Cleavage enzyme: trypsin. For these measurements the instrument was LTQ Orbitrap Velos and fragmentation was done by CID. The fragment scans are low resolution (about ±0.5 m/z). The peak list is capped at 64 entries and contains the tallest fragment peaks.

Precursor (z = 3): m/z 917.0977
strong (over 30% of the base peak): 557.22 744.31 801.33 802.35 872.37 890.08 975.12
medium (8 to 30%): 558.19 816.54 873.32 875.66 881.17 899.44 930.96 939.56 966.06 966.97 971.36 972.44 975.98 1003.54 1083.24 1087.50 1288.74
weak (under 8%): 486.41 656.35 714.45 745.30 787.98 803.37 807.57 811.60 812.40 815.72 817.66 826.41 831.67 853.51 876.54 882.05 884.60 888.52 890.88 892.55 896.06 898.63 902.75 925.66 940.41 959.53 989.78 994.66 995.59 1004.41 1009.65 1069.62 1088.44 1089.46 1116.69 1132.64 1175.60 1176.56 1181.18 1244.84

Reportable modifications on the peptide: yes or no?
No, none to report.

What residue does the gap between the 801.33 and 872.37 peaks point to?
The difference is 71.04, which corresponds to alanine (A), residue mass 71.04.

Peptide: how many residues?
24 residues in total.

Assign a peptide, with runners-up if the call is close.
EVQEVFRAQDQDEGFVAGPEQQSR 99%

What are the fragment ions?
557.22 -> a5; 744.31 -> y6; 745.30 -> y6 iso1; 787.98 -> b13++; 801.33 -> y7; 802.35 -> y7 iso1; 816.54 -> b14++; 872.37 -> y8; 873.32 -> y8 iso1; 888.52 -> b7; 890.08 -> b15++; 896.06 -> y16++; 939.56 -> b16++; 959.53 -> b8; 966.06 -> b17-H2O++; 971.36 -> y9; 972.44 -> y9 iso1; 975.12 -> b17++; 1003.54 -> b18++; 1009.65 -> y18++; 1083.24 -> y19++; 1087.50 -> b9; 1088.44 -> b9 iso1; 1132.64 -> y20++; 1175.60 -> y11